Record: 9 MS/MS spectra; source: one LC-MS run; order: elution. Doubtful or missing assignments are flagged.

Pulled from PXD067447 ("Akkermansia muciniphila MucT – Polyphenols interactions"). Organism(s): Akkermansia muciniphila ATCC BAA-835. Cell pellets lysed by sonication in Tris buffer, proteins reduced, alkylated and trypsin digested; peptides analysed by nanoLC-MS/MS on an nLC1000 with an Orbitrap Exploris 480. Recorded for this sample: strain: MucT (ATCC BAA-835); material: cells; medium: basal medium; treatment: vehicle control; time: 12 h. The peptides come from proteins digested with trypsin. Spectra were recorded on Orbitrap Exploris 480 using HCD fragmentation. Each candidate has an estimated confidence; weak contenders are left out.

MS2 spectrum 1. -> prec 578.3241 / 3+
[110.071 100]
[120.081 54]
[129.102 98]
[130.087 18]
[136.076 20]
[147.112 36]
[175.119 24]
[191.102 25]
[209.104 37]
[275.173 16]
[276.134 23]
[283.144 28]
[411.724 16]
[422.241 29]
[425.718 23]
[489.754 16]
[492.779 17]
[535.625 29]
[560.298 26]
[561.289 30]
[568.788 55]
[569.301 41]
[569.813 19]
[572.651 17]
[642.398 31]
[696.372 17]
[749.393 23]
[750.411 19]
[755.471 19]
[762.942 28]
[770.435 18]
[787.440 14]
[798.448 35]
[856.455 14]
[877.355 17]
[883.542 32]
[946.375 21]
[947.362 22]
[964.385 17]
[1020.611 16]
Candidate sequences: {"HAYKNVHQIPRLEK": "99%"}
Assigned peaks: 110.071 = immonium H, 129.102 = y1-H2O, 130.087 = y1-NH3, 136.076 = immonium Y, 147.112 = y1, 209.104 = b2, 425.718 = b7^2, 489.754 = b8^2, 572.651 = precursor-NH3^3, 642.398 = y5, 755.471 = y6, 762.942 = y12^2, 798.448 = y13^2, 883.542 = y7, 1020.611 = y8

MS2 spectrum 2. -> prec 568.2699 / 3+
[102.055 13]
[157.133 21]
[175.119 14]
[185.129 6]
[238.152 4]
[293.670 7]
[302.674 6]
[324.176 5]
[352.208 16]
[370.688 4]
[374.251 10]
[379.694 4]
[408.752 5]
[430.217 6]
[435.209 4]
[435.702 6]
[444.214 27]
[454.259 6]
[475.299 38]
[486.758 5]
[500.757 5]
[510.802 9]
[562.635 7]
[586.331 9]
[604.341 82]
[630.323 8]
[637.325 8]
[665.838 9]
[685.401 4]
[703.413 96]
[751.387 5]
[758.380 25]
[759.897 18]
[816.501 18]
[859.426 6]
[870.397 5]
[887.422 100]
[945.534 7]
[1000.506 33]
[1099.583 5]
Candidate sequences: {"EGDAGPNTGGMGAVASRR": "60%"}
Assigned peaks: 102.055 = a1, 175.119 = y1, 637.325 = y13^2, 665.838 = y14^2
Likely co-fragmented peptide: AIDRSSQEIVETAKR/3 at m/z 568.31, with 185.129 = b2, 374.251 = y3, 475.299 = y4, 604.341 = y5, 630.323 = b6, 703.413 = y6, 758.380 = b7, 887.422 = b8, 945.534 = y8, 1000.506 = b9

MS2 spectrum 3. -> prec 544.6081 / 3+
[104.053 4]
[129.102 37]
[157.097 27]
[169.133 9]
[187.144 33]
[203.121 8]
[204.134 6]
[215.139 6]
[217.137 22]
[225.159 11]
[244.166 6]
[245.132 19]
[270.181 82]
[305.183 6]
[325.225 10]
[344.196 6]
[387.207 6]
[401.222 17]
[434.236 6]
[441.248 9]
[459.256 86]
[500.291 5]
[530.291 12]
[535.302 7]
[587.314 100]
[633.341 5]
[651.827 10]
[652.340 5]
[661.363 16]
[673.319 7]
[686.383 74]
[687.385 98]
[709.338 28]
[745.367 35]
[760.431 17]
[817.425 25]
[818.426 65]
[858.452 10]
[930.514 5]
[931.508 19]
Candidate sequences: {"TLDSGGDKLPCEQLR": "90%"}
Assigned peaks: 187.144 = a2, 215.139 = b2, 651.827 = y12^2, 709.338 = y13^2, 745.367 = y6, 858.452 = y7
Likely co-fragmented peptide: GVLMVGAPGTGK/2 at m/z 543.80, with 157.097 = b2, 204.134 = y2, 270.181 = b3, 305.183 = y3, 401.222 = b4, 459.256 = y5, 500.291 = b5, 530.291 = y6, 587.314 = y7, 686.383 = y8, 817.425 = y9, 930.514 = y10

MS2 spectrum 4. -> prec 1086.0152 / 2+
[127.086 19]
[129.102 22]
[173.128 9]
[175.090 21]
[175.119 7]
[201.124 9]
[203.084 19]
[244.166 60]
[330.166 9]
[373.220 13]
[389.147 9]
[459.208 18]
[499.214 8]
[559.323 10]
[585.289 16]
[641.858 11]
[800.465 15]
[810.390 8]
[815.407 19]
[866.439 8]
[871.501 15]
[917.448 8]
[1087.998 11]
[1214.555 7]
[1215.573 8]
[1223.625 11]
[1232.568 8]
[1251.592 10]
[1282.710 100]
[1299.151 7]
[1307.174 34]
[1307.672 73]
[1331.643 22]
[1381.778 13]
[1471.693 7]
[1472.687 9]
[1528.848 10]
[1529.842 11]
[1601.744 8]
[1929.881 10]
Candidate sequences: {"SLEEIEGYFTTGKMPEDPK": "90%"}
Assigned peaks: 129.102 = y1-H2O, 173.128 = a2, 201.124 = b2, 244.166 = y2, 330.166 = b3, 459.208 = b4, 585.289 = y5

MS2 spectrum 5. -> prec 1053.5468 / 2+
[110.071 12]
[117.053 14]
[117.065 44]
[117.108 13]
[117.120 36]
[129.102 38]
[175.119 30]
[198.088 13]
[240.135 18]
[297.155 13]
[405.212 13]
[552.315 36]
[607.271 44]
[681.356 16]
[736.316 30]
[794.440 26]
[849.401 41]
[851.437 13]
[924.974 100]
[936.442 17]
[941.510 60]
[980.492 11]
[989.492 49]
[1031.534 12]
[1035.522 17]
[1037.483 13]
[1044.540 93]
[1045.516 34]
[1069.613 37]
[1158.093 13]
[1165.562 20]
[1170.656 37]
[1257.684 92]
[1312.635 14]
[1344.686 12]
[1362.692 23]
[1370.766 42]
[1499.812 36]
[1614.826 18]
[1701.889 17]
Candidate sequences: {"KEFSDELSTKFLETYLR": "99%"}
Assigned peaks: 175.119 = y1, 240.135 = b2-H2O, 405.212 = b3, 552.315 = y4, 607.271 = b5, 681.356 = y5, 736.316 = b6, 794.440 = y6, 849.401 = b7, 851.437 = y14^2, 924.974 = y15^2, 936.442 = b8, 941.510 = y7, 980.492 = y16-H2O^2, 989.492 = y16^2, 1037.483 = b9, 1044.540 = precursor-H2O^2, 1069.613 = y8, 1165.562 = b10, 1170.656 = y9, 1257.684 = y10, 1312.635 = b11, 1370.766 = y11, 1499.812 = y12, 1614.826 = y13, 1701.889 = y14

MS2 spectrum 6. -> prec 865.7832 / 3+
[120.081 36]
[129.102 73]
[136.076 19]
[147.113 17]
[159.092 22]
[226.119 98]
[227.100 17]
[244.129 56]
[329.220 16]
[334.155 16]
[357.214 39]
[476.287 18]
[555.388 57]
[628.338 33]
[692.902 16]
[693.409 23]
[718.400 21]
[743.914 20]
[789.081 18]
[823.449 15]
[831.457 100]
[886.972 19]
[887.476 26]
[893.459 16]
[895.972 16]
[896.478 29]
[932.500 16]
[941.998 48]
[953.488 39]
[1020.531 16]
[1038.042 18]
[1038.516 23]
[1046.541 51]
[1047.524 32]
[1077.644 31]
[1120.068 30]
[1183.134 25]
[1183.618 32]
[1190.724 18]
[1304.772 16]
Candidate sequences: {"GSVLFWDEPEMNLNASHLPVLVK": "99%"}
Assigned peaks: 120.081 = immonium F, 129.102 = y1-H2O, 147.113 = y1, 159.092 = immonium W, 226.119 = b3-H2O, 244.129 = b3, 329.220 = a4, 334.155 = internal-FW, 357.214 = b4, 555.388 = y5, 831.457 = y15^2, 886.972 = y16-H2O^2, 887.476 = y16-H2O^2+i, 895.972 = y16^2, 896.478 = y16^2+i, 953.488 = y17^2, 1046.541 = y18^2, 1077.644 = y10, 1120.068 = y19^2, 1190.724 = y11, 1304.772 = y12

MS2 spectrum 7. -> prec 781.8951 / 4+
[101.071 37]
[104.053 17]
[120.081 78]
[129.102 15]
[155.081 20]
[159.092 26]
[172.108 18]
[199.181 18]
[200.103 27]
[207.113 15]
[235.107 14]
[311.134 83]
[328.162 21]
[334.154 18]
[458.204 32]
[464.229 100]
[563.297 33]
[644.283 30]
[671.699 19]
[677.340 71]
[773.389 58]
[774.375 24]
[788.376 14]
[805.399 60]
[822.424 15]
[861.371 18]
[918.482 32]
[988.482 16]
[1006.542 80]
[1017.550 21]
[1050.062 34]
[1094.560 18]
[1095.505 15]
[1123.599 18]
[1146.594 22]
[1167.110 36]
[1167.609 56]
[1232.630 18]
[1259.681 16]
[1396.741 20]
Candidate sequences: {"QAQFWMSFSPNYLKHLEVLQNVGMTR": "99%"}
Assigned peaks: 101.071 = a1, 104.053 = immonium M, 120.081 = immonium F, 159.092 = immonium W, 172.108 = a2, 200.103 = b2, 207.113 = internal-SF-CO, 235.107 = internal-SF, 311.134 = b3-NH3, 328.162 = b3, 334.154 = internal-FW, 458.204 = b4-NH3, 464.229 = y4, 563.297 = y5, 644.283 = b5-NH3, 677.340 = y6, 788.376 = y7-NH3, 805.399 = y7, 861.371 = b7-H2O, 918.482 = y8, 1006.542 = y17^2, 1017.550 = y9, 1050.062 = y18^2, 1123.599 = y19^2, 1146.594 = y10, 1167.110 = y20^2, 1167.609 = y20^2+i, 1232.630 = y21^2, 1259.681 = y11, 1396.741 = y12

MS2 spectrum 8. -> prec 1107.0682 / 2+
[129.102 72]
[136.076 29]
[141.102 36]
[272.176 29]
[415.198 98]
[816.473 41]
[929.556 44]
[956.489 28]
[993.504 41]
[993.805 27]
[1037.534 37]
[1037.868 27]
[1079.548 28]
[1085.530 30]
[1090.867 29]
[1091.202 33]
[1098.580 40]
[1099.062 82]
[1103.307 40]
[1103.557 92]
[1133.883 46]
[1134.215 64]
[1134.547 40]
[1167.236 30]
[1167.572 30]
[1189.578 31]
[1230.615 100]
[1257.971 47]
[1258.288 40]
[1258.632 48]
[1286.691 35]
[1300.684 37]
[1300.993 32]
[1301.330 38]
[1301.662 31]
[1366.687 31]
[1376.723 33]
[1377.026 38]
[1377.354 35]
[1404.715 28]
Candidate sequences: {"QNELDKALINFMNITGTYK": "60%"}
Assigned peaks: 129.102 = y1-H2O, 136.076 = immonium Y, 1286.691 = b11, 1301.662 = y11

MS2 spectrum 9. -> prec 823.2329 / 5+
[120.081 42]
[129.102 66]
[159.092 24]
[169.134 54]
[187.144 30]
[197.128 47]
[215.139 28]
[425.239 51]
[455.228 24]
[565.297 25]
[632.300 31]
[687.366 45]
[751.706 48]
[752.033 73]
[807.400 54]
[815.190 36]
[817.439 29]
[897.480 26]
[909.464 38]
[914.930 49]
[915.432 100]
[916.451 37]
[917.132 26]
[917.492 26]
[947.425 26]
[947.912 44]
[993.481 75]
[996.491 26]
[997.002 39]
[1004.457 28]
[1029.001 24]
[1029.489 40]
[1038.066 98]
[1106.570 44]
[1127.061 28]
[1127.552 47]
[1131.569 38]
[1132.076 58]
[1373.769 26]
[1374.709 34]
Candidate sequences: {"DRVPANQQPVFIGPAFLPEIHAAEDVHQAILSVFEKE": "60%"}
Assigned peaks: 120.081 = immonium F, 455.228 = b8^2, 897.480 = y24^3, 909.464 = b8, 917.492 = b17-NH3^2, 1131.569 = y20^2, 1132.076 = y20^2+i